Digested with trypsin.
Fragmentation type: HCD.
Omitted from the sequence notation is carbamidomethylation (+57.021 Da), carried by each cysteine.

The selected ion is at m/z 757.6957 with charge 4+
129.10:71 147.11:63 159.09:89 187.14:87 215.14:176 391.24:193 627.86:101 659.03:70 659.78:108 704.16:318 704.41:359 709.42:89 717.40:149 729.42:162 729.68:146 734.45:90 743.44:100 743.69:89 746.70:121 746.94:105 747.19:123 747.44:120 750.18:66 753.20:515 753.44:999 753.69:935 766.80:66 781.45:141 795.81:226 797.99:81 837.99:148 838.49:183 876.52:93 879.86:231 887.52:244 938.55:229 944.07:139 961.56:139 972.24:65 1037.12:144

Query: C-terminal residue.
K, lysine.

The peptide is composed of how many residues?
It contains 26 residues.

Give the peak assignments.
ion	m/z
y1-H2O	129.10
y1	147.11
immonium W	159.09
a2	187.14
b2	215.14
y3	391.24
b11++	627.86
y24++++	704.16
y24++++ 13C	704.41
y12++	717.40
y25++++	729.42
y25++++ 13C	729.68
y19+++	734.45
prec-H2O++++	753.20
prec-NH3++++	753.44
prec-NH3++++ 13C	753.69
y20+++	766.80
y13++	781.45
y21+++	795.81
b14++	797.99
y14++	837.99
y22+++	838.49
y23+++	876.52
b23+++	879.86
y15++	887.52
y24+++	938.55
y16++	944.07
y25+++	972.24
y18++	1037.12

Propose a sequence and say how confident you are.
- LTWNKSPKSVLVIKKMRDASLLQPFK [very strong, 99%]